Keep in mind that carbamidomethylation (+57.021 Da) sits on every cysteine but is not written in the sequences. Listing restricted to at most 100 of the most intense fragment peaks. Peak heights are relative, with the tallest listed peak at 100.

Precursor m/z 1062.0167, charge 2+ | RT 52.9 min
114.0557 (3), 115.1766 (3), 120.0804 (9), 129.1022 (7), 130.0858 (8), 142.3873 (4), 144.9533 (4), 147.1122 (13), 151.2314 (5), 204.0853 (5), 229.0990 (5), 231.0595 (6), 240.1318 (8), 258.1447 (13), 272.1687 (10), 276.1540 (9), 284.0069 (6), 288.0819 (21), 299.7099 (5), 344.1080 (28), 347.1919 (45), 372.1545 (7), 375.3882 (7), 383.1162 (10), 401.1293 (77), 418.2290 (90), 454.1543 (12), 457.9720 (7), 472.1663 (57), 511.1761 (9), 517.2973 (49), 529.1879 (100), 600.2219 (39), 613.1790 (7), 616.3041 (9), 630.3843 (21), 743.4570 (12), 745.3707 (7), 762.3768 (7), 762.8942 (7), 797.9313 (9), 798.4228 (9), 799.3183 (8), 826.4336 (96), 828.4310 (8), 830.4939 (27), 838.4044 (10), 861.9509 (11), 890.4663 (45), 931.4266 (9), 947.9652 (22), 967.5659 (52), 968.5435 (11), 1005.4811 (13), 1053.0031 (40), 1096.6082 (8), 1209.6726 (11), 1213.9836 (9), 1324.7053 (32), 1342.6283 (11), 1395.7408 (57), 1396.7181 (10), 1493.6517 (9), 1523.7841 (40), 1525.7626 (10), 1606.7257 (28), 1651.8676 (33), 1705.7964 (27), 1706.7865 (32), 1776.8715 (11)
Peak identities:
y1 +K: 147.11
y2 +E: 276.15
y3 +A: 347.19
y4 +A: 418.23
y5 +V: 517.30
y6 +L: 630.38
y7 +L: 743.46
y8 +S: 830.49
y9 +H: 967.57
y10 +E: 1096.61
y11 +L: 1209.67
y12 +D: 1324.71
y13 +A: 1395.74
y14 +Q: 1523.78
y15++ +A: 797.93
y16 +G: 1651.87
y16++: 826.43
y17++ +A: 861.95
y18++ +G: 890.47
y19++ +D: 947.97
y20++ +D: 1005.48
b1 +(+42.01)-A: 114.06
b3 +DD: 344.11
b4 +G: 401.13
b5 +A: 472.17
b6 +G: 529.19
b7 +A: 600.22
b9 +QA: 799.32
b15: 1493.65
b16 +L: 1606.73
b17 +V: 1705.80
y1-H2O: 129.10
y1-NH3: 130.09
y2-H2O: 258.14
b4-H2O: 383.12
b5-H2O: 454.15
b6-H2O: 511.18
parent-H2O++: 1053.00
internal DD: 231.06
internal DDG: 288.08
b17 M+1: 1706.79
Ranking:
- (+42.01)-ADDGAGAQADLEHSLLVAAEK 99%
Modified residues: acetylation on the N-terminus
Formula: C89H143N25O35
Monoisotopic mass: 2122.0178 Da

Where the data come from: The material is from Homo sapiens. Precursor fragmentation: HCD.